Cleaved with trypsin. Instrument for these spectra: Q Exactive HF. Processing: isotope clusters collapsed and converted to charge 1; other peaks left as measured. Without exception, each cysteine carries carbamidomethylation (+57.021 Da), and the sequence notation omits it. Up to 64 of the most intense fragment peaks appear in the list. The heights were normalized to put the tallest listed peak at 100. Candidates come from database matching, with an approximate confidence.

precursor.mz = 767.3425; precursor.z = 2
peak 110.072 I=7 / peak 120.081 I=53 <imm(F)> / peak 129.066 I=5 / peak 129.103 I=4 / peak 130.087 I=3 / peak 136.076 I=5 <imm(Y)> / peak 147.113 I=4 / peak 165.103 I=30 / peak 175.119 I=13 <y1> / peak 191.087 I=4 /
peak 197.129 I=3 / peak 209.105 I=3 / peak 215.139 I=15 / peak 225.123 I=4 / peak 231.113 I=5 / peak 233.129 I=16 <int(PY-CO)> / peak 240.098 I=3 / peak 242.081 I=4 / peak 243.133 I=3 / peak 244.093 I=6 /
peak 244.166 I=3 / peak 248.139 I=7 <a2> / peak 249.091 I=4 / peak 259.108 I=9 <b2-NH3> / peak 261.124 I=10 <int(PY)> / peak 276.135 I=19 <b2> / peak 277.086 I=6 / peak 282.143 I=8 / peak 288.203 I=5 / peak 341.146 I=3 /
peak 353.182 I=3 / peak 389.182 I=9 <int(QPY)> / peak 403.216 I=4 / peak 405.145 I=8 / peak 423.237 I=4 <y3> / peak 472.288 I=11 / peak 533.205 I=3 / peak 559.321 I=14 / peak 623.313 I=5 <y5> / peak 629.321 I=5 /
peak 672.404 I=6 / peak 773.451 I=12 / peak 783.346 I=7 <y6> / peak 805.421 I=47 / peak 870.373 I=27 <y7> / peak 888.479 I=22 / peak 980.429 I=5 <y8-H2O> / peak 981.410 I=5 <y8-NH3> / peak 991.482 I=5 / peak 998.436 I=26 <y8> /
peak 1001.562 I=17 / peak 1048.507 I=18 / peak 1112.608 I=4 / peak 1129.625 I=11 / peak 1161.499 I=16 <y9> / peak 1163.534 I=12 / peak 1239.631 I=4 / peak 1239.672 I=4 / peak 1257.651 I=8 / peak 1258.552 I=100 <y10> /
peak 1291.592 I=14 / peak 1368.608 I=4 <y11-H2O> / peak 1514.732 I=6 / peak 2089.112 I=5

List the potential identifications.
#1 FQPYQSCAEFTR - 0.99

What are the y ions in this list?
y1, y3, y5, y6, y7, y8, y9 and y10.

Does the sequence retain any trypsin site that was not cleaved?
None present.

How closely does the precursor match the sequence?
Compared with the calculated m/z (767.3432), the error amounts to -0.9 ppm.

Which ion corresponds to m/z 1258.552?
At m/z 1258.552: y10, corresponding to the last 10 residues (PYQSCAEFTR), charge 1+.